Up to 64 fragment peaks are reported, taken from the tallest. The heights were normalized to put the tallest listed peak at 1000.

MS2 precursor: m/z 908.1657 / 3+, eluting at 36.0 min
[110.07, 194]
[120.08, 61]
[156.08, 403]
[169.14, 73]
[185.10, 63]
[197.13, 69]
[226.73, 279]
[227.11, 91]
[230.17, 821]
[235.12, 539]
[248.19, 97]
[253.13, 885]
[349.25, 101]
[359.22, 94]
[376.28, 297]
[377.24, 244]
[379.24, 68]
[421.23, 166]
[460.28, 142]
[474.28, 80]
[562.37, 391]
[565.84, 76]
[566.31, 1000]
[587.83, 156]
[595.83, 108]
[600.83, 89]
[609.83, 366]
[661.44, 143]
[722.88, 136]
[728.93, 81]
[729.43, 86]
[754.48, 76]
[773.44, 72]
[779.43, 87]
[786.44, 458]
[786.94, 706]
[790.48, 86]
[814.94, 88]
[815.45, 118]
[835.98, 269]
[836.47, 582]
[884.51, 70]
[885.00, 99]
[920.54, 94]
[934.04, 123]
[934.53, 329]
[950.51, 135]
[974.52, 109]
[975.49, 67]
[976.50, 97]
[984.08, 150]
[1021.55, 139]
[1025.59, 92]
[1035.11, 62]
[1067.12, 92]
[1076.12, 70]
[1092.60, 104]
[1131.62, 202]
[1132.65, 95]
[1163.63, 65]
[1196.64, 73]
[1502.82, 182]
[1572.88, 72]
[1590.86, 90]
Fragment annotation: 376.28 is y(1) +K[TMT6plex], 562.37 is y(2) +W, 661.44 is y(3) +V, 790.48 is y(4) +E, 950.51 is y(5) +C[Carbamidomethyl], 1021.55 is y(6) +A, 1092.60 is y(7) +A, 1163.63 is y(8) +A, 1502.82 is y(11) +PEL, 1067.12 is y(14)++ +K[TMT6plex]WS, 359.22 is b(1) +[TMT6plex]-E, 474.28 is b(4)++ +AC[Carbamidomethyl]K[TMT6plex], 230.17 is cleaved tag
Ranking:
1. [TMT6plex]-EAC[Carbamidomethyl]K[TMT6plex]WSPELAAAC[Carbamidomethyl]EVWK[TMT6plex]: almost certain, 99%
Modifications: a TMT 6/10/11-plex tag on the N-terminus, carbamidomethylation on C3, a TMT 6/10/11-plex tag on K4, carbamidomethylation on C13 and a TMT 6/10/11-plex tag on K17 | Monoisotopic mass: 2721.4227 Da | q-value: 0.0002 | Precursor neutral mass: 2721.475 Da | Order taken from the database: A2-C3, W5-S6, P7-L9

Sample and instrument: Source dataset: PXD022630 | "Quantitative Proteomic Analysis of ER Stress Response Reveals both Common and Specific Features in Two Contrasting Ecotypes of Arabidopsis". The sample was obtained from Arabidopsis thaliana. The sample: material: whole seedlings. Proteolytic enzyme: trypsin. Spectra were recorded on Q Exactive using HCD fragmentation.